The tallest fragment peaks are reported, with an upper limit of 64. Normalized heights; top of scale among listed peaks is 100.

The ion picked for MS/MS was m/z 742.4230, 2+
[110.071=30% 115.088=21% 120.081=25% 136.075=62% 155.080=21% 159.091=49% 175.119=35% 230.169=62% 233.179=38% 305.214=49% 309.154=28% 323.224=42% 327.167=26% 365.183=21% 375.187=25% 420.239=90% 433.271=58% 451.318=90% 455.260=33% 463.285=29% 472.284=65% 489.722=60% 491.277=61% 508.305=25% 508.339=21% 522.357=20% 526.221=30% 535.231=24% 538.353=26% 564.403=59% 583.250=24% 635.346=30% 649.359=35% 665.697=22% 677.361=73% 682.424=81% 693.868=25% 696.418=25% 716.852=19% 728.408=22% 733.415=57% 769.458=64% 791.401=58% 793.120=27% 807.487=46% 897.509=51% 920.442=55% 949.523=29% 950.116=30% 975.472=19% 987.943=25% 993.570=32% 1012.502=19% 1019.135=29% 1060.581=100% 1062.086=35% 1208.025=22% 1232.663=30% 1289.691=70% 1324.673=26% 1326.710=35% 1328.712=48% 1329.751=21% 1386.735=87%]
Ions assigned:
451.318 y1+ +K(+304.21)
564.403 y2+ +L
807.487 y4+ +NE
993.570 y5+ +W
420.239 b1+ +(+304.21)-D
491.277 b2+ +A
677.361 b3+ +W
791.401 b4+ +N
920.442 b5+ +E
463.285 a2+
649.359 a3+
733.415 precursor-H2O++
159.091 imm(W)
305.214 intact tag
Putative peptide: (+304.21)-DAWNELK(+304.21) (prob. 98%)
Modified residues: a TMTpro tag on the N-terminus and a TMTpro tag on K7
Molecular formula: C55[13C]14H108N12[15N]4O19
Monoisotopic mass: 1482.8328 Da
Cleavages seen: 6 of 6
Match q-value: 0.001
From protein: Acyl-CoA-binding protein (DBI, P07108)
Position in protein: 57-63
Species: Homo sapiens
Residues the ladder does not order: none

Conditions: Organism of origin: Homo sapiens. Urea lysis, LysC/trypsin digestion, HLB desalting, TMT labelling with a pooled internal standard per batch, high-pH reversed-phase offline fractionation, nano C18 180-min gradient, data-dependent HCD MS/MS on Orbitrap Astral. Recorded for this sample: run type: fraction series; material: spinal cord tissue; extract: high-pH reversed-phase peptide fraction; fraction: 87. Protein cleavage by trypsin. Data were collected with HCD fragmentation on Orbitrap Astral.